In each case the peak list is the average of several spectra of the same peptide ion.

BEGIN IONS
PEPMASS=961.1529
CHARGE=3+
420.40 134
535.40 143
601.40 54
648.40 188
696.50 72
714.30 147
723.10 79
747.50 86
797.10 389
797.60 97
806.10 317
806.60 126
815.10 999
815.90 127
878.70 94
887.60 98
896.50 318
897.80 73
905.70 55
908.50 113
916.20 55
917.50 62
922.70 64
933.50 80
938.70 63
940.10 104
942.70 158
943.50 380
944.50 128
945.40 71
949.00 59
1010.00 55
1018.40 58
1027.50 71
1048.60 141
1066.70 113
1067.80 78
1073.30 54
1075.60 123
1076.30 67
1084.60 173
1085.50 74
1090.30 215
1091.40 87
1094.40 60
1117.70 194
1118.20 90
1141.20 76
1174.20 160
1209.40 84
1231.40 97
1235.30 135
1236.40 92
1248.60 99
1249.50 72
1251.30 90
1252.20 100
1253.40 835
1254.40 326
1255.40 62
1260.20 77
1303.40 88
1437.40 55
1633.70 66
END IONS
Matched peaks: y4 (420.40), y5 (535.40), b6 (601.40), y6 (648.40), b7-H2O (696.50), y13^2+ (723.10), y7 (747.50), y15-H2O^2+ (806.10), y15^2+ (815.10), y16-H2O^2+ (887.60), y16^2+ (896.50), b17-H2O^2+ (908.50), b17^2+ (917.50), y8 (933.50), b9 (943.50), b9 isotope (944.50), y18^2+ (1027.50), y9 (1048.60), y19-H2O^2+ (1075.60), y19^2+ (1084.60), b20^2+ (1117.70), y20^2+ (1141.20), b21^2+ (1174.20), y11 (1248.60), y11 isotope (1249.50), b23-H2O^2+ (1251.30), b11 (1253.40), b11 isotope (1254.40), b23^2+ (1260.20), b15 (1633.70)
Leading candidate: ATLVCLINDFYPSPVTVDWVIDGSTR 0.99
Mods: none | Molecular formula: C131H201N31O40S | Bond coverage: 15 of 25 | Species: Gallus gallus | Residues the ladder does not order: A1-L6, P12-S13, P14-V15, T16-V17, S24-R26

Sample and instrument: The analysed material came from Gallus gallus. The peptide ions were fragmented by CID. Low-resolution MS/MS; allow 0.5 m/z on fragment masses.